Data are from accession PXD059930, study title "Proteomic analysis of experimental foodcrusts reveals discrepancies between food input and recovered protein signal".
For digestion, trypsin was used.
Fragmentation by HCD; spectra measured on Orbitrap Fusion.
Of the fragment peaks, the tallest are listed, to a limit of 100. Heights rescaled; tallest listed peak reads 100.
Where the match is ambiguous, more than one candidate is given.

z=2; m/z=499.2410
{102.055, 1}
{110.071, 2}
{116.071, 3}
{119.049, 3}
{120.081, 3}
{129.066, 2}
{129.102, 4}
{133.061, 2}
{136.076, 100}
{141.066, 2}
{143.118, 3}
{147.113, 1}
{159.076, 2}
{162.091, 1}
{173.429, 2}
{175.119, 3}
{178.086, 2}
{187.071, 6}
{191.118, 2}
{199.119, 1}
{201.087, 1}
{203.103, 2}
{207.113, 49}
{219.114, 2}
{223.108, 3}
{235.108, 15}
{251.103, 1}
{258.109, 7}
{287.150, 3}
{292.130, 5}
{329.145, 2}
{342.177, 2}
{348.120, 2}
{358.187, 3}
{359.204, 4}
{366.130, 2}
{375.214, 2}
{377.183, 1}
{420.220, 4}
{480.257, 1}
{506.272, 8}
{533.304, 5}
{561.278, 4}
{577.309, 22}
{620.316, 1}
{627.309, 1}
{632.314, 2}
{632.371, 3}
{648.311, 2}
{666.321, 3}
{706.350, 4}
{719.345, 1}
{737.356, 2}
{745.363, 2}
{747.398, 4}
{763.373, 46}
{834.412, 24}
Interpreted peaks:
mz,ion
102.055,imm. E
116.071,y_1
120.081,imm. F
129.066,AG internal
136.076,imm. Y
159.076,GE-CO internal
187.071,GE internal
191.118,AF-CO internal
201.087,EA internal
203.103,y_2
207.113,a_2
219.114,AF internal
235.108,b_2
258.109,AGE internal
292.130,b_3
329.145,AGEA internal
342.177,y_3-NH3
359.204,y_3
375.214,AFR internal
506.272,y_4
577.309,y_5
706.350,y_6
745.363,y_7-H2O
763.373,y_7
834.412,y_8
Sequence: YAGEAFRSP (secure)
Modifications: none; Calculated monoisotopic mass: 996.4665 Da; Precursor error: +1.0 ppm; Share of listed intensity explained: 81%; Backbone bonds with an ion: 8 of 8; Protein match: phosphopyruvate hydratase (BVRB_5g113760, A0A0J8CFG6); Position in protein: 472-480; Measured neutral mass: 996.467 Da